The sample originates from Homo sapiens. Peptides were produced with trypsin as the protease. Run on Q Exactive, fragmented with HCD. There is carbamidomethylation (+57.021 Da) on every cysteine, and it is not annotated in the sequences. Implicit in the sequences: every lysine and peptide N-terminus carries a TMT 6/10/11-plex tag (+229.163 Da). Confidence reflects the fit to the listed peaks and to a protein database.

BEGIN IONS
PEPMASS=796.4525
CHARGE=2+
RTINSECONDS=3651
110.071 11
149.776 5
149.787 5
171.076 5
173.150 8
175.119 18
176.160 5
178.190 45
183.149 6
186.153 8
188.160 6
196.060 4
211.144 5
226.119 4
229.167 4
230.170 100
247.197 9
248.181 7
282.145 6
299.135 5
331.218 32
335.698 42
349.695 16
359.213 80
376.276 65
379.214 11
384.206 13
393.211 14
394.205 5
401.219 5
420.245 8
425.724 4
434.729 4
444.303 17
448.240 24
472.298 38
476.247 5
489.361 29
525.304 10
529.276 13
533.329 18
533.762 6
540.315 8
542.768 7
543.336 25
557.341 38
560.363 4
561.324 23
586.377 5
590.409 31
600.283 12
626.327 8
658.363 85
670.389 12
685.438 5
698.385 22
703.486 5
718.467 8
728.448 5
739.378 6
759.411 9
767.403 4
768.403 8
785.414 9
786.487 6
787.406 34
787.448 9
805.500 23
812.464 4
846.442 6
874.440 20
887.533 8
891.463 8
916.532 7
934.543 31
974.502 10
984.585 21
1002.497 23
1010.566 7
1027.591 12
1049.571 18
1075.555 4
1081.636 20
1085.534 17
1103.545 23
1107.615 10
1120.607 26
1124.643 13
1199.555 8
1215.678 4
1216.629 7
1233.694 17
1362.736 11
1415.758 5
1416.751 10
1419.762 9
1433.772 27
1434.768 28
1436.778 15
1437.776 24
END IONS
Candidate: ELADESQTLK
Match confidence: 99%
PTMs: only the fixed ones
Molecular formula: C63[13C]8H120N14[15N]2O24
Precursor error: +2.1 ppm
Matched intensity: 50%
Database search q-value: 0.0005
From protein: NSFL1 cofactor p47 (NSFL1C, Q9UNZ2)
Position in protein: 347-356
Neutral mass: 1590.890 Da
Residues the ladder does not order: none
Fragment annotation: y1 = 376.276 | y2 = 489.361 | y3 = 590.409 | y4 = 718.467 | y5 = 805.500 | y6 = 934.543 | y7 = 1049.571 | y8 = 1120.607 | y9 = 1233.694 | b1 = 359.213 | b2 = 472.298 | b3 = 543.336 | b4 = 658.363 | b5 = 787.406 | b6 = 874.440 | b7 = 1002.497 | b8 = 1103.545 | b9 = 1216.629 | y6-H2O = 916.532 | y9-H2O = 1215.678 | b8-H2O = 1085.534 | a1 = 331.218 | a2 = 444.303 | a5 = 759.411 | a6 = 846.442 | a7 = 974.502 | a8 = 1075.555 | p-H2O²⁺ = 787.448 | whole tag = 230.170